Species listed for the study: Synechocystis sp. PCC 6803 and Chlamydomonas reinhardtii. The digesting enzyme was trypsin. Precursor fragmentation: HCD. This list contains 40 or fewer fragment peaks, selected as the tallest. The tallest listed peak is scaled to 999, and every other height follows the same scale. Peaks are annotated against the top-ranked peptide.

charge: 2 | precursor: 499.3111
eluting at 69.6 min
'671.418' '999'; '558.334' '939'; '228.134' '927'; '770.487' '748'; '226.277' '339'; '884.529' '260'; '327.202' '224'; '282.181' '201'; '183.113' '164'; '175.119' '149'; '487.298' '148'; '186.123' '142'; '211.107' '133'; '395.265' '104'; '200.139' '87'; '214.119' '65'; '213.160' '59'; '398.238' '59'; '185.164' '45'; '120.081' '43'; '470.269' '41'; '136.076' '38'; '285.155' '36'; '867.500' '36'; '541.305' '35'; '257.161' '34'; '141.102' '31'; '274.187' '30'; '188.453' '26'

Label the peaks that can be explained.
mz,ion
175.119,y(1) +R
274.187,y(2) +V
487.298,y(4) +NV
558.334,y(5) +A
671.418,y(6) +L
770.487,y(7) +V
884.529,y(8) +N
228.134,b(2) +LN
327.202,b(3) +V
257.161,y(2)-NH3
470.269,y(4)-NH3
541.305,y(5)-NH3
867.500,y(8)-NH3
211.107,b(2)-NH3
200.139,a(2)
185.164,internal-VL-CO
186.123,internal-NV-CO
213.160,internal-VL
214.119,internal-NV
285.155,internal-ANV
398.238,internal-NVLA

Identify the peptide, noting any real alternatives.
LNVLANVVR (near certain)

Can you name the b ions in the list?
b2 and b3.

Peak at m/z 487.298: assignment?
m/z 487.298 is due to y(4), that is, the last 4 residues (NVVR), charge 1+.